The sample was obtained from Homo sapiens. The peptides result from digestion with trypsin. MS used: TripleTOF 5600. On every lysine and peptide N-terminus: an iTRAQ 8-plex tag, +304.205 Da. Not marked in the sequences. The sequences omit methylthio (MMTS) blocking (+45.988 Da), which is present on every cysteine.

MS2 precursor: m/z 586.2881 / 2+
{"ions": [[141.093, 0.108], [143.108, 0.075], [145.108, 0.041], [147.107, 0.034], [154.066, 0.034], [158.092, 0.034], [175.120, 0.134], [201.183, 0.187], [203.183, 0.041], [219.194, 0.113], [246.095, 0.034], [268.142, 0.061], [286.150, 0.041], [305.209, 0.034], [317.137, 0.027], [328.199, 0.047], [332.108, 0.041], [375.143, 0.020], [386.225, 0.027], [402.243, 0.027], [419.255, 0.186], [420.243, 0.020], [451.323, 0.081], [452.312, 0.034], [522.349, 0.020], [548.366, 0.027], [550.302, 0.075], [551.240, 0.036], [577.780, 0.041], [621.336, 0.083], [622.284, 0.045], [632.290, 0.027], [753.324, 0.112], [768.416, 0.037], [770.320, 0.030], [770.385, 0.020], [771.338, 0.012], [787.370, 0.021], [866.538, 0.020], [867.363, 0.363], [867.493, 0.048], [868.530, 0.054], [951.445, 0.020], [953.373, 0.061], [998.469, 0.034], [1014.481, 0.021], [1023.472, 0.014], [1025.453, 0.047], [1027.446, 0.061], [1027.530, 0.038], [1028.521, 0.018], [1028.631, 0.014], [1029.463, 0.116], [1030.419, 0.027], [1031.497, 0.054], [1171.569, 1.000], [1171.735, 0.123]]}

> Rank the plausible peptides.
NMACVQR (prob. 0.98)

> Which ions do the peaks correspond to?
[(175.120, "y1"), (402.243, "y3"), (551.240, "y4"), (622.284, "y5"), (753.324, "y6"), (419.255, "b1"), (550.302, "b2"), (621.336, "b3"), (770.320, "b4"), (158.092, "y1-NH3"), (286.150, "y2-NH3"), (577.780, "parent-NH3(2+)"), (1171.569, "parent")]

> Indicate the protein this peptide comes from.
Transgelin-2 (TAGLN2, P37802), residues 121 to 127.

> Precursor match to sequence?
A theoretical m/z of 586.2880 puts the error at +0.2 ppm.

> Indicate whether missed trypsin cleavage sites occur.
Zero missed sites.

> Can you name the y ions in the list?
y1, y3, y4, y5 and y6.